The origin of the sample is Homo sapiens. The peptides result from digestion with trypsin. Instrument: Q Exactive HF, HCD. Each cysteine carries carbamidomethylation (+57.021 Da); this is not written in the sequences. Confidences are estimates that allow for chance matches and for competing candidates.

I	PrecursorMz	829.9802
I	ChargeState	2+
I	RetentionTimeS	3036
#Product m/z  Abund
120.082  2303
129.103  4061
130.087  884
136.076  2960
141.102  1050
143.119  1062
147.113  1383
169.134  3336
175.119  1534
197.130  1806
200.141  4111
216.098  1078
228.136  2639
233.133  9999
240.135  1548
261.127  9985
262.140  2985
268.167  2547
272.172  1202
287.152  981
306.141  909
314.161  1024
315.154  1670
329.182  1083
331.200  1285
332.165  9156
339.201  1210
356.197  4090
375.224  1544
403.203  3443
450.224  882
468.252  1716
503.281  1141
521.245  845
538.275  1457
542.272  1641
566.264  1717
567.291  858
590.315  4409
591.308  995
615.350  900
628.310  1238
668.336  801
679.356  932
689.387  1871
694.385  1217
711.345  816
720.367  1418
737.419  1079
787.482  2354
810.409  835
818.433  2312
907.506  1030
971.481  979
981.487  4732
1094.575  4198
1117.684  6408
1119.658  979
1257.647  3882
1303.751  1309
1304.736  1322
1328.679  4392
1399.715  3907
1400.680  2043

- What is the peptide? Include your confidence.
  NIQWPLGIVAVHPSK
Conf.: 0.99

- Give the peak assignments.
  129.103 (y1-H2O), 130.087 (y1-NH3), 147.113 (y1), 200.141 (a2), 228.136 (b2), 331.200 (y3), 356.197 (b3), 468.252 (y4), 542.272 (b4), 737.419 (y7), 1117.684 (y11), 1303.751 (y12)

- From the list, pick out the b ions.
  b2, b3 and b4.

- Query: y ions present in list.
  y1, y3, y4, y7, y11 and y12.

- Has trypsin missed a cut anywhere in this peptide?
  The peptide contains none.